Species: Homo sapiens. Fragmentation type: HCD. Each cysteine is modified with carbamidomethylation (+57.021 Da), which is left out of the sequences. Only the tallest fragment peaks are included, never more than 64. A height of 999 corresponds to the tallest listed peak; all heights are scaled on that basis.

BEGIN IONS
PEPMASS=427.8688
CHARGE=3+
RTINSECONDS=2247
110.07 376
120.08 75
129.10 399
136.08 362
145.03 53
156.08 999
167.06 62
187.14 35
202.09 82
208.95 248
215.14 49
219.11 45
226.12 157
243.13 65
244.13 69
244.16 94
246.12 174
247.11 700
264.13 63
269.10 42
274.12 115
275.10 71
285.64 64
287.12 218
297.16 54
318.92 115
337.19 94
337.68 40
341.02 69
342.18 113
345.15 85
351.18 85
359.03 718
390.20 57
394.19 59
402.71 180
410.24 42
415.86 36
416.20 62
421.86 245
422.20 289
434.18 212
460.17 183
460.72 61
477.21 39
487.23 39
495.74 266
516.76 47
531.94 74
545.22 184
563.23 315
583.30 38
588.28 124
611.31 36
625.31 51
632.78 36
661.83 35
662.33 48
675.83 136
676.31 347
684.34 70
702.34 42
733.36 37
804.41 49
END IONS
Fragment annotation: 156.08 [y1], 287.12 [y2], 434.18 [y3], 563.23 [y4], 676.31 [y5], 804.41 [y6], 402.71 [y6(2+)], 495.74 [y8(2+)], 269.10 [y2-H2O], 545.22 [y4-H2O], 394.19 [y6-NH3(2+)], 274.12 [b2-H2O], 275.10 [b2-NH3], 345.15 [b3-H2O], 588.28 [b5-H2O], 702.34 [b6-NH3], 351.18 [b6-H2O(2+)], 416.20 [b7-NH3(2+)], 264.13 [a2], 421.86 [prec-H2O(3+)], 215.14 [internal LE-CO], 243.13 [internal LE], 244.13 [internal DK], 390.20 [internal LEF], 110.07 [immonium H], 120.08 [immonium F], 136.08 [immonium Y], 422.20 [prec-H2O(3+) isotope]
Putative peptide: QYADKLEFMH
Conf.: 99%
Formula: C58H84N14O17S; Calculated mass: 1280.5860 Da; Precursor error: -1.1 ppm; Intensity explained: 54%; Bonds covered: 7 of 9; Protein: Caspase-3 (CASP3, P42574); Organism: Homo sapiens